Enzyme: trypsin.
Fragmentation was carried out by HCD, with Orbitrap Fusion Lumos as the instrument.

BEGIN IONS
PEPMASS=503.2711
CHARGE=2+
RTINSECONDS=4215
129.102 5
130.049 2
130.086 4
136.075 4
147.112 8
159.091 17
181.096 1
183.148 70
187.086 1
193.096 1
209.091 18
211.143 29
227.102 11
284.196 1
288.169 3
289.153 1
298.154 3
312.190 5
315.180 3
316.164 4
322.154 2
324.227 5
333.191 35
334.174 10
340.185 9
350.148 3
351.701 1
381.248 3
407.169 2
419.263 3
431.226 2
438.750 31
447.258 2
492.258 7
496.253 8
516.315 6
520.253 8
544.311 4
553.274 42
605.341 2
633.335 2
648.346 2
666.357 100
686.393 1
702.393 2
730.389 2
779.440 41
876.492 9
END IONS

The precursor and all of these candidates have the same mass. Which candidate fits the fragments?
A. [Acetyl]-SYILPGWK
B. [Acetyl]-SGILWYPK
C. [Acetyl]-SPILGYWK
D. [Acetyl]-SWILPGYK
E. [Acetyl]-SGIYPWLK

Choice C ([Acetyl]-SPILGYWK).

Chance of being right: 99%
Annotated peaks: 129.10 [y1-H2O] | 130.05 [b1] | 130.09 [y1-NH3] | 136.08 [Y immonium] | 147.11 [y1] | 159.09 [W immonium] | 183.15 [int PI-CO] | 209.09 [b2-H2O] | 211.14 [int PI] | 227.10 [b2] | 284.20 [int ILG] | 312.19 [a3] | 315.18 [y2-H2O] | 316.16 [y2-NH3] | 322.15 [int YW-CO] | 324.23 [int PIL] | 333.19 [y2] | 334.17 [int LGY] | 340.19 [b3] | 350.15 [int YW] | 381.25 [int PILG] | 407.17 [int GYW] | 438.75 [y7(2+)] | 447.26 [int ILGY] | 496.25 [y3] | 520.25 [int LGYW] | 544.31 [int PILGY] | 553.27 [y4] | 666.36 [y5] | 730.39 [int PILGYW] | 779.44 [y6] | 876.49 [y7]